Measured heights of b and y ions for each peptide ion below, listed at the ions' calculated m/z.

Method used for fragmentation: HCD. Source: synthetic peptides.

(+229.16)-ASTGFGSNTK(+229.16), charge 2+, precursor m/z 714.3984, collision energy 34
(301.2073;100) <b1>
(376.2757;63) <y1>
(388.2393;57) <b2>
(477.3234;39) <y2>
(489.2870;45) <b3>
(546.3085;46) <b4>
(591.3663;17) <y3>
(678.3984;14) <y4>
(693.3769;41) <b5>
(735.4199;84) <y5>
(750.3984;21) <b6>
(837.4304;20) <b7>
(882.4882;26) <y6>
(939.5097;62) <y7>
(951.4733;29) <b8>
(1040.5574;43) <y8>
(1052.5210;21) <b9>
(1127.5895;65) <y9>

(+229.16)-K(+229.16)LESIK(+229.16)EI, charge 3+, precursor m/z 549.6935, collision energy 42
(132.1019;5) <y1>
(294.2177;56) <b1^2>
(350.7597;29) <b2^2>
(415.2810;100) <b3^2>
(458.7970;86) <b4^2>
(515.3391;28) <b5^2>
(587.4281;20) <b1>
(618.4024;51) <y3>
(700.5121;7) <b2>
(731.4865;22) <y4>
(818.5185;36) <y5>
(829.5547;18) <b3>
(916.5868;23) <b4>
(947.5611;22) <y6>
(1029.6709;9) <b5>
(1060.6451;22) <y7>

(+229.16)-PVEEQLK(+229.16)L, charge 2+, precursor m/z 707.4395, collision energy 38
(426.2914;33) <b2>
(489.3598;100) <y2>
(555.3340;35) <b3>
(602.4438;63) <y3>
(641.8922;67) <b7^2>
(684.3766;79) <b4>
(730.5024;55) <y4>
(812.4351;86) <b5>
(859.5450;34) <y5>
(925.5192;50) <b6>
(988.5876;23) <y6>
(1087.6560;9) <y7>

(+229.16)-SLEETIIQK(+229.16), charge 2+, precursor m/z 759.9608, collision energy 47
(317.2022;100) <b1>
(376.2757;65) <y1>
(430.2863;44) <b2>
(504.3343;35) <y2>
(559.3289;68) <b3>
(617.4184;21) <y3>
(688.3715;82) <b4>
(730.5024;6) <y4>
(789.4192;67) <b5>
(902.5032;13) <b6>
(960.5927;2) <y6>
(1015.5873;5) <b7>

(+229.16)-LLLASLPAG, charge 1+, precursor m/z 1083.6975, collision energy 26
(244.1292;2) <y3>
(343.2543;3) <b1>
(456.3383;8) <b2>
(569.4224;16) <b3>
(640.4595;24) <b4>
(727.4915;47) <b5>
(840.5756;100) <b6>
(937.6284;2) <b7>
(1008.6655;6) <b8>

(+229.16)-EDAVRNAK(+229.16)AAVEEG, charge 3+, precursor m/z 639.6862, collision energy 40
(334.1245;7) <y3>
(359.2128;30) <b1>
(400.7268;16) <b5^2>
(457.7483;11) <b6^2>
(474.2397;100) <b2>
(545.2769;59) <b3>
(644.3453;35) <b4>
(707.4144;9) <b9^2>
(722.4095;70) <y12^2>
(742.9329;17) <b10^2>
(779.9230;31) <y13^2>
(792.4671;13) <b11^2>
(985.5264;8) <b7>
(1003.5621;7) <y8>
(1117.6051;6) <y9>

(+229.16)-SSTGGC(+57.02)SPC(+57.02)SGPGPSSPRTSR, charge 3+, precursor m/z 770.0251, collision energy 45
(175.1190;56) <y1>
(262.1510;16) <y2>
(308.6799;12) <y5^2>
(317.2022;36) <b1>
(352.1959;5) <y6^2>
(363.1987;20) <y3>
(404.2343;31) <b2>
(444.2383;12) <y8^2>
(472.7491;5) <y9^2>
(505.2820;47) <b3>
(521.2755;21) <y10^2>
(549.7861;10) <y11^2>
(562.3034;48) <b4>
(593.3022;10) <y12^2>
(616.3525;9) <y5>
(619.3249;100) <b5>
(673.3175;2) <y13^2>
(703.3846;4) <y6>
(721.8439;11) <y14^2>
(765.3599;3) <y15^2>
(779.3555;92) <b6>
(790.4166;4) <y7>
(866.3876;95) <b7>
(873.8859;4) <y17^2>
(887.4694;7) <y8>
(944.4908;7) <y9>
(996.4365;3) <y20^2>
(1041.5436;7) <y10>
(1098.5651;8) <y11>
(1123.4709;9) <b9>
(1185.5970;5) <y12>
(1210.5029;5) <b10>
(1267.5244;7) <b11>

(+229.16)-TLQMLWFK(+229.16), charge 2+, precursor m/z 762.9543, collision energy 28
(331.2179;61) <b1>
(376.2757;83) <y1>
(444.3019;61) <b2>
(523.3442;83) <y2>
(572.3605;67) <b3>
(703.4010;67) <b4>
(709.4235;100) <y3>
(816.4851;89) <b5>
(822.5075;56) <y4>
(953.5480;33) <y5>
(1002.5644;44) <b6>
(1081.6066;33) <y6>
(1149.6328;28) <b7>
(1194.6907;28) <y7>

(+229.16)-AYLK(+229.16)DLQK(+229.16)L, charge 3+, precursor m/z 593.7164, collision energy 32
(301.2073;12) <b1>
(525.3234;100) <b5^2>
(581.8654;12) <b6^2>
(601.8973;12) <y6^2>
(617.4184;12) <y3>
(730.5024;38) <y4>
(739.9709;25) <y8^2>

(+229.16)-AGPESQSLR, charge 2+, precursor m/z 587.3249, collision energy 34
(175.1190;100) <y1>
(288.2030;7) <y2>
(301.2073;30) <b1>
(358.2288;23) <b2>
(375.2350;5) <y3>
(455.2816;2) <b3>
(503.2936;4) <y4>
(584.3242;47) <b4>
(590.3256;33) <y5>
(671.3562;21) <b5>
(719.3682;3) <y6>
(799.4147;25) <b6>
(816.4210;18) <y7>
(873.4424;46) <y8>
(886.4468;33) <b7>

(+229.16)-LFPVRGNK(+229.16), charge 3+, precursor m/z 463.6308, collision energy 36
(343.2543;34) <b1>
(352.2242;3) <y4^2>
(376.2757;35) <y1>
(421.7761;11) <b5^2>
(450.2849;16) <y6^2>
(490.3227;100) <b2>
(507.3083;5) <b7^2>
(523.8190;22) <y7^2>
(547.3401;47) <y3>
(587.3754;5) <b3>
(899.5665;3) <b6>
(1046.6309;2) <y7>

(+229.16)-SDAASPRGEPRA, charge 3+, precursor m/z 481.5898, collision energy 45
(246.1561;3) <y2>
(317.2022;9) <b1>
(343.2088;98) <y3>
(391.7170;4) <y7^2>
(432.2292;100) <b2>
(435.2330;2) <y8^2>
(457.7483;12) <b7^2>
(470.7516;18) <y9^2>
(472.2514;6) <y4>
(486.2590;5) <b8^2>
(503.2663;86) <b3>
(506.2701;9) <y10^2>
(529.2729;22) <y5>
(550.7803;22) <b9^2>
(563.7836;2) <y11^2>
(574.3034;51) <b4>
(599.3067;5) <b10^2>
(661.3354;19) <b5>

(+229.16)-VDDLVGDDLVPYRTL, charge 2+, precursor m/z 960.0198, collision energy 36
(329.2386;24) <b1>
(444.2656;45) <b2>
(559.2925;97) <b3>
(672.3766;32) <b4>
(748.4352;21) <y6>
(771.4450;26) <b5>
(828.4664;5) <b6>
(861.5193;100) <y7>
(943.4934;29) <b7>
(976.5462;32) <y8>
(1058.5204;58) <b8>
(1148.5946;16) <y10>
(1171.6044;24) <b9>
(1247.6631;8) <y11>
(1360.7471;21) <y12>
(1475.7740;8) <y13>
(1590.8010;5) <y14>

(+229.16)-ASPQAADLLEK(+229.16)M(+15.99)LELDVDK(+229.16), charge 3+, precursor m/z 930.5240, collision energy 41
(301.2073;57) <b1>
(376.2757;100) <y1>
(388.2393;69) <b2>
(491.3027;23) <y2>
(590.3711;35) <y3>
(613.3507;20) <b4>
(684.3878;12) <b5>
(705.3980;16) <y4>
(755.4249;10) <b6>
(791.9639;12) <b11^2>
(818.4821;16) <y5>
(865.4816;4) <b12^2>
(870.4518;43) <b7>
(947.5247;9) <y6>
(983.5359;12) <b8>
(986.5449;4) <b14^2>
(1060.6088;10) <y7>
(1096.6200;10) <b9>
(1225.6626;11) <b10>